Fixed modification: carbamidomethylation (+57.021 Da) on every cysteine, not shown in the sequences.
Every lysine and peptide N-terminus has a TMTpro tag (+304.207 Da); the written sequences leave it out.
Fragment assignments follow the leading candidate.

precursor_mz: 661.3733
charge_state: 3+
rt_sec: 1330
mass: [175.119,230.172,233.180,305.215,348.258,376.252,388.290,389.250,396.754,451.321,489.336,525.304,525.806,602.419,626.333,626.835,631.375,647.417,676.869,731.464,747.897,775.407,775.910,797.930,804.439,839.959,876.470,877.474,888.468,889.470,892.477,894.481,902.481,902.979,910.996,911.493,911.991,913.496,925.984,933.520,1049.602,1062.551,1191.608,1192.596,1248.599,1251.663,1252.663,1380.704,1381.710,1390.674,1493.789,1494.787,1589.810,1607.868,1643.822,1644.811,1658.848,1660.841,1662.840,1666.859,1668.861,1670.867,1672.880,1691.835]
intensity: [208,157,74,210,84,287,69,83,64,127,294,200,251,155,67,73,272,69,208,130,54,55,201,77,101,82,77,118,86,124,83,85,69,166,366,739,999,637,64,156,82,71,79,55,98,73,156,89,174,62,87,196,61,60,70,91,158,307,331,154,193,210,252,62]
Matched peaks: 451.321 y1 +K, 396.754 y4^2 +QGR, 1049.602 y6 +QE, 525.304 y6^2, 1251.663 y8 +SD, 626.333 y8^2, 1380.704 y9 +E, 1493.789 y10 +I, 376.252 b1 +A, 489.336 b2 +I, 602.419 b3 +I, 731.464 b4 +E, 933.520 b6 +SD, 647.417 y3-NH3, 348.258 a1, 305.215 intact tag, 525.806 y6^2 13C, 626.835 y8^2 13C
Possible identities:
1. AIIESDQEQGRK (confidence 0.90)
Chemical formula: C72[13C]14H146N20[15N]4O28 | Mass error: -5.5 ppm | Intensity explained: 24% | From protein: Secernin-1 (SCRN1, Q12765) | Protein positions: 356-367

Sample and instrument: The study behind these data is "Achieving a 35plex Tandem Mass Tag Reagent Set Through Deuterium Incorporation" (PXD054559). The sample derives from Homo sapiens. Sample details: material: cells. Proteolytic enzyme: trypsin. Note that fragmentation was by HCD.